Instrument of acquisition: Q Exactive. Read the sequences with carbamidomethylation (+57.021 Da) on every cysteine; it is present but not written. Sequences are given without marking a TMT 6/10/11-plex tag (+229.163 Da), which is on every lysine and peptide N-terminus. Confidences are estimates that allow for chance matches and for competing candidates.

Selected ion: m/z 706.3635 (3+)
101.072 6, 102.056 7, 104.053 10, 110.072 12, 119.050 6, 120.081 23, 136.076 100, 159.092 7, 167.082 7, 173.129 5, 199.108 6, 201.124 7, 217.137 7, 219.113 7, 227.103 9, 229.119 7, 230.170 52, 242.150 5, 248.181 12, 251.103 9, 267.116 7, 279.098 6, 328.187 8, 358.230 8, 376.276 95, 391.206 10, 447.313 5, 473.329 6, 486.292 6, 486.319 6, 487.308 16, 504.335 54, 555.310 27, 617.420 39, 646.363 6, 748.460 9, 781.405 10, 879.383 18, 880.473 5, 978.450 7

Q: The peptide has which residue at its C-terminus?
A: The residue is lysine (K).

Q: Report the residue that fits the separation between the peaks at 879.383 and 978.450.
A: Gap 99.067: valine (V), residue mass 99.068.

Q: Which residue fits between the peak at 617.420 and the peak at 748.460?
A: The residue matching the gap of 131.040 is methionine (M), residue mass 131.040.

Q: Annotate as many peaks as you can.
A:
101.072  Imm-Q
102.056  Imm-E
104.053  Imm-M
136.076  Imm-Y
199.108  internal PE-CO
201.124  internal EV-CO
227.103  internal PE
229.119  internal EV
230.170  cleaved tag
242.150  internal LQ
251.103  internal DY-CO
279.098  internal DY
328.187  internal VLD
358.230  b1+
376.276  y1+
486.292  b2+
486.319  y2-H2O+
487.308  y2-NH3+
504.335  y2+
555.310  b3-H3PO4+
617.420  y3+
748.460  y4+
781.405  b5-H3PO4+
879.383  b5+
880.473  b6-H3PO4+
978.450  b6+

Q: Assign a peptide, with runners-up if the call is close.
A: QQS(ph)PEVLDYMLQK (0.99)

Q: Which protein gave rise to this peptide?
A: Protein PRR14L (PRR14L, Q5THK1), residues 1389 to 1401.